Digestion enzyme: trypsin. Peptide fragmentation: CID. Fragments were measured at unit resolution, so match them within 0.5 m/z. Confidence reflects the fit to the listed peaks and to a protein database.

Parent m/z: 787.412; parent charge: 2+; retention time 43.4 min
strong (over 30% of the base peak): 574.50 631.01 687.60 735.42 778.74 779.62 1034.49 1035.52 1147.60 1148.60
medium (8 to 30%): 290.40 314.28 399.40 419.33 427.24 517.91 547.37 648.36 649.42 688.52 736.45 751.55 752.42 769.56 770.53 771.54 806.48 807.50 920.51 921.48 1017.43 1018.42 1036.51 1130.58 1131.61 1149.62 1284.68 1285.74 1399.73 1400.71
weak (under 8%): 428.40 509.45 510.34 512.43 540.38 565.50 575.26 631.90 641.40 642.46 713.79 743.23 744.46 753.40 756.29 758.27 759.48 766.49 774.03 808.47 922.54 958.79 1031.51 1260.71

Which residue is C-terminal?
Arginine, symbol R.

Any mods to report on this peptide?
No modification to report.

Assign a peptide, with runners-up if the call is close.
1) AELILNNASTKEDR, 0.99

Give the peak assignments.
* 314.28 = b3
* 419.33 = y3
* 427.24 = b4
* 428.40 = b4 isotope
* 512.43 = a5
* 517.91 = y9²⁺
* 540.38 = b5
* 547.37 = y4
* 565.50 = y10-H2O²⁺
* 574.50 = y10²⁺
* 631.01 = y11²⁺
* 648.36 = y5
* 687.60 = y12²⁺
* 735.42 = y6
* 736.45 = y6 isotope
* 778.74 = precursor-H2O²⁺
* 806.48 = y7
* 807.50 = y7 isotope
* 920.51 = y8
* 921.48 = y8 isotope
* 1017.43 = y9-NH3
* 1018.42 = y9-NH3 isotope
* 1034.49 = y9
* 1035.52 = y9 isotope
* 1130.58 = y10-NH3
* 1131.61 = y10-NH3 isotope
* 1147.60 = y10
* 1148.60 = y10 isotope
* 1260.71 = y11
* 1284.68 = b12
* 1285.74 = b12 isotope
* 1399.73 = b13
* 1400.71 = b13 isotope

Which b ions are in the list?
b3, b4, b5, b12 and b13.

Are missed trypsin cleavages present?
Cleavage did not occur after K11; the total is 1.

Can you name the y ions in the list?
y3, y4, y5, y6, y7, y8, y9, y10, y11 and y12.